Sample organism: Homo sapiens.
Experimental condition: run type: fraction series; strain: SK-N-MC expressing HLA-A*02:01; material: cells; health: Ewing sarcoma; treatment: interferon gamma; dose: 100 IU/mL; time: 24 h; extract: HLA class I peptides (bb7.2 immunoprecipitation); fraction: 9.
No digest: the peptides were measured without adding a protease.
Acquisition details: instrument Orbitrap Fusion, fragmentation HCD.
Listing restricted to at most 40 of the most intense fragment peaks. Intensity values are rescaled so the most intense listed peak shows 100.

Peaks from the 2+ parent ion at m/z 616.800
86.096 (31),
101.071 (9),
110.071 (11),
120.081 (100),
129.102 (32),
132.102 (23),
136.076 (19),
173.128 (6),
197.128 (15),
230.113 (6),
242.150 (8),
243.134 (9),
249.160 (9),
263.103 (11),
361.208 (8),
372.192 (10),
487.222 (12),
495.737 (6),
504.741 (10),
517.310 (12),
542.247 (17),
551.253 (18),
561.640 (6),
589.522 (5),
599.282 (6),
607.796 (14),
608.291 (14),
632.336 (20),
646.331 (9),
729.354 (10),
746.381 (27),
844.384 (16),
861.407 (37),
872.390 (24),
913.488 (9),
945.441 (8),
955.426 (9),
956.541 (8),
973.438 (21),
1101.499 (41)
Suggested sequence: (-17.03)-QLFDNDRTQL (secure)
Chemical formula: C53H81N15O19
Matched intensity: 82%
Cleavages seen: 8 of 9
Taxon: Homo sapiens
Order not shown by the fragments: Q1-L2
Matched peaks: imm(L/I) (86.096), imm(Q) (101.071), imm(F) (120.081), y1 (132.102), a2 (197.128), internal-TQ (230.113), y2-H2O (242.150), y2-NH3 (243.134), internal-FD (263.103), y3 (361.208), b3 (372.192), b4 (487.222), y8-H2O^2+ (495.737), y8^2+ (504.741), y4 (517.310), b9-H2O^2+ (542.247), b9^2+ (551.253), p-H2O^2+ (607.796), p-NH3^2+ (608.291), y5 (632.336), y6-NH3 (729.354), y6 (746.381), y7-NH3 (844.384), y7 (861.407), b7 (872.390), a8 (945.441), b8-H2O (955.426), b8 (973.438), b9 (1101.499)